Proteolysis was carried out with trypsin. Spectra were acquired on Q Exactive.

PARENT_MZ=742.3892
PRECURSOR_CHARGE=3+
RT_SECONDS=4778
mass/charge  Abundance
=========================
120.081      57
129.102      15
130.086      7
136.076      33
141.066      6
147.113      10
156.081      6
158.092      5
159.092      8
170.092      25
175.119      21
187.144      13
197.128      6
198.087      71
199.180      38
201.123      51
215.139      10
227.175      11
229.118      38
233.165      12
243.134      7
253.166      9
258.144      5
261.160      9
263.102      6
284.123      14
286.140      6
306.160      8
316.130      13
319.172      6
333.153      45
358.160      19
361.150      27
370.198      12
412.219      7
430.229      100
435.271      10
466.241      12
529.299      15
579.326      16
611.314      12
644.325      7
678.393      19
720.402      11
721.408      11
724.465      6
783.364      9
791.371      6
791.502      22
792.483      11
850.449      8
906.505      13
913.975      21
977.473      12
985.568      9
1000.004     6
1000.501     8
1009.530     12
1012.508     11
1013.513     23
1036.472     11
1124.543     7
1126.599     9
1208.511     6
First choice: ILGDIRPEDYFDLVLFGSR
Est. probability: 99%
Other contenders: none
Mods: none
Theoretical neutral mass: 2224.1528 Da
Precursor mass error: -3.2 ppm
Share of listed intensity explained: 27%
Backbone bonds with an ion: 9 of 18
Neutral mass: 2224.146 Da
Order not fixed by the main ion series: G3-D4, I5-D9, Y10-F11, D12-L13, G17-S18
Peaks accounted for: immonium F 120.081, immonium Y 136.076, y1-NH3 158.092, y1 175.119, a2 199.180, b2 227.175, LGD internal 286.140, y3 319.172, y4 466.241, y5 579.326, y6 678.393, y8 906.505, y15++ 913.975, y17++ 1000.004, y17++ iso1 1000.501, b9 1009.530